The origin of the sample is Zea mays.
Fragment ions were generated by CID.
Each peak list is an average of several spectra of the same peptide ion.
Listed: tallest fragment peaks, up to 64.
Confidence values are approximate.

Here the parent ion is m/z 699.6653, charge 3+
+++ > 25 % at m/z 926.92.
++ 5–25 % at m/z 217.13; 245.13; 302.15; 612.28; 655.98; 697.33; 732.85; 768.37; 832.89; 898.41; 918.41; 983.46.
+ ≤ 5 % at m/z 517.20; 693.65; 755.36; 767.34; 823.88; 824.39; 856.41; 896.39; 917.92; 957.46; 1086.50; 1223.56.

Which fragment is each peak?
755.36 -> y_6, 856.41 -> y_7 +T, 957.46 -> y_8 +T, 1086.50 -> y_9 +E, 1223.56 -> y_10 +H, 612.28 -> y_10(2+), 697.33 -> y_12(2+) +GI, 732.85 -> y_13(2+) +A, 768.37 -> y_14(2+) +A, 832.89 -> y_15(2+) +E, 898.41 -> y_16(2+) +M, 926.92 -> y_17(2+) +G, 983.46 -> y_18(2+) +I, 655.98 -> y_18(3+), 245.13 -> b_2 +MI, 302.15 -> b_3 +G, 823.88 -> y_15-H2O(2+), 917.92 -> y_17-H2O(2+), 217.13 -> a_2, 693.65 -> p-H2O(3+), 824.39 -> y_15-H2O(2+) 13C, 918.41 -> y_17-H2O(2+) 13C

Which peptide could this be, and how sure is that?
1. MIGMEAAGIHETTYNSIMK	0.99